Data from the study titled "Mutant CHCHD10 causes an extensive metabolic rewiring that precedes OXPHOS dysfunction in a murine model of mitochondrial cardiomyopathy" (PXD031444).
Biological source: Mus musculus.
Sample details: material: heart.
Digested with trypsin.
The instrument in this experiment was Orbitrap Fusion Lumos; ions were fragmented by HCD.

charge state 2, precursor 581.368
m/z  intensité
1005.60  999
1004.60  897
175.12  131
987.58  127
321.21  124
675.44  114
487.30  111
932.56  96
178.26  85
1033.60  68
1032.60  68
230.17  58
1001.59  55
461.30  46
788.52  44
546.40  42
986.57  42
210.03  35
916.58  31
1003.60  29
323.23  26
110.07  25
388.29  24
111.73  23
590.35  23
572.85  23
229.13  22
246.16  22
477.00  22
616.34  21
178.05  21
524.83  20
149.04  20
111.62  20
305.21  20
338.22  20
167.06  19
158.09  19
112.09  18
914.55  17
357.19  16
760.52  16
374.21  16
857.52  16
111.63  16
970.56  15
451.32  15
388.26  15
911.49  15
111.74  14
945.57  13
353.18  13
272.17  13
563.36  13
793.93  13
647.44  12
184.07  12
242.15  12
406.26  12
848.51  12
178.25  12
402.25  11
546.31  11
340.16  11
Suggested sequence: IK(tmtpro)ELQAR
Estimated confidence: tentative
Lower-ranked matches: LK(tmtpro)ELQAR, tentative
Mass alone cannot separate the I and L versions.
Explained peaks (top candidate):
mz,ion
112.09,imm. R-NH3
158.09,y(1)-NH3
175.12,y(1)
229.13,y(2)-NH3
246.16,y(2)
305.21,tag ion
357.19,y(3)-NH3
374.21,y(3)
487.30,y(4)
524.83,y(6)(2+)
546.40,b(2)
572.85,p-NH3(2+)
616.34,y(5)
647.44,a(3)
675.44,b(3)
760.52,a(4)
788.52,b(4)
916.58,b(5)